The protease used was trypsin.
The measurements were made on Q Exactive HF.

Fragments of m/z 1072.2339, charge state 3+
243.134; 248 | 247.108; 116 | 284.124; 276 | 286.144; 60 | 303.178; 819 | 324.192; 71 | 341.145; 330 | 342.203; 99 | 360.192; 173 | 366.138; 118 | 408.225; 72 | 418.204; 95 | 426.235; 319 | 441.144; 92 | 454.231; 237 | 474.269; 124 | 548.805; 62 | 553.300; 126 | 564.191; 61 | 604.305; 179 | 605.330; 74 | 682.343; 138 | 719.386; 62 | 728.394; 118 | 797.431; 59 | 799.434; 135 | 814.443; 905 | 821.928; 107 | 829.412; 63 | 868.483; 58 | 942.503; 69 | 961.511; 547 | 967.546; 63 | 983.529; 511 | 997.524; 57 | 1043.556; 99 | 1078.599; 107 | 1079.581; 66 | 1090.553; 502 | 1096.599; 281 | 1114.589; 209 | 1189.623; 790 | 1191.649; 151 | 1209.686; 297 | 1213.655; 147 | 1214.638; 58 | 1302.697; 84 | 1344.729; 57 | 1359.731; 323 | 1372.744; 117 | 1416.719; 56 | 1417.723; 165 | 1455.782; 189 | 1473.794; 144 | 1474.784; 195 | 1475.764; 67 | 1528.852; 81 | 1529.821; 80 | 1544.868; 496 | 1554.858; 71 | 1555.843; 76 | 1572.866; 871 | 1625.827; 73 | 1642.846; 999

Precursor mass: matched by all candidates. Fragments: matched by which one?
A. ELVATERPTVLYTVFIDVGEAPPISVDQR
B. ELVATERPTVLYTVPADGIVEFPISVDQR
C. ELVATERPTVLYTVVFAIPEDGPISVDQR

B, peptide ELVATERPTVLYTVPADGIVEFPISVDQR.

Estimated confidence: 0.99
Fragment ions: b2 at 243.134; internal PAD at 284.124; y2 at 303.178; b3-H2O at 324.192; internal PADG at 341.145; b3 at 342.203; y3 at 418.204; internal PADGI at 454.231; b10²⁺ at 548.805; internal PADGIV at 553.300; y5 at 604.305; b13-H2O²⁺ at 728.394; b7 at 799.434; y7 at 814.443; y15²⁺ at 821.928; y8 at 961.511; b9 at 997.524; b10-H2O at 1078.599; b10-NH3 at 1079.581; y9 at 1090.553; b10 at 1096.599; y10 at 1189.623; b11 at 1209.686; y11 at 1302.697; y12 at 1359.731; b12 at 1372.744; b13-H2O at 1455.782; b13 at 1473.794; a14 at 1544.868; b14-H2O at 1554.858; b14-NH3 at 1555.843; b14 at 1572.866; y15-NH3 at 1625.827; y15 at 1642.846